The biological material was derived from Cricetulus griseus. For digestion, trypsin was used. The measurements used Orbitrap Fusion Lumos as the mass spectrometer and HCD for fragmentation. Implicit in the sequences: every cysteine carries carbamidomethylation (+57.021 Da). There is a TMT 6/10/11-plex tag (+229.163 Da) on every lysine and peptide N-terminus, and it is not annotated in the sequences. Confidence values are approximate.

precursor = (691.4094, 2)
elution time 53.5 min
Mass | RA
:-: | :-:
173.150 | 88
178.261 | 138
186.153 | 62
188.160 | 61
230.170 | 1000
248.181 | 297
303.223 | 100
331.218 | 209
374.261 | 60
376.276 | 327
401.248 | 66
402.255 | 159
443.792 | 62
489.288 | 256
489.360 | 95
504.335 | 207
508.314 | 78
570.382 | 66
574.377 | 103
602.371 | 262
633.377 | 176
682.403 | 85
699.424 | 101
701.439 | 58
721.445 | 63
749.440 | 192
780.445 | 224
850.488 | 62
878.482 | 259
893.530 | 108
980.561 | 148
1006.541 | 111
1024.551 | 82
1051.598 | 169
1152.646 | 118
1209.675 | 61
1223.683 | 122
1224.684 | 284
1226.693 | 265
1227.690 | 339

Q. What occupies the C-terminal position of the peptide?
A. K = lysine.

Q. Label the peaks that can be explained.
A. 376.28 -> y1, 504.34 -> y2, 633.38 -> y3, 780.45 -> y4, 893.53 -> y5, 980.56 -> y6, 1051.60 -> y7, 331.22 -> b1, 402.26 -> b2, 489.29 -> b3, 602.37 -> b4, 749.44 -> b5, 878.48 -> b6, 1006.54 -> b7, 303.22 -> a1, 374.26 -> a2, 574.38 -> a4, 721.45 -> a5, 850.49 -> a6, 682.40 -> parent-H2O++, 230.17 -> cleaved tag

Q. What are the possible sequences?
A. TASLFEQK
Assignment confidence: 0.99

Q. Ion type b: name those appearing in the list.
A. b1, b2, b3, b4, b5, b6 and b7.

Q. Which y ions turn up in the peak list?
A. y1, y2, y3, y4, y5, y6 and y7.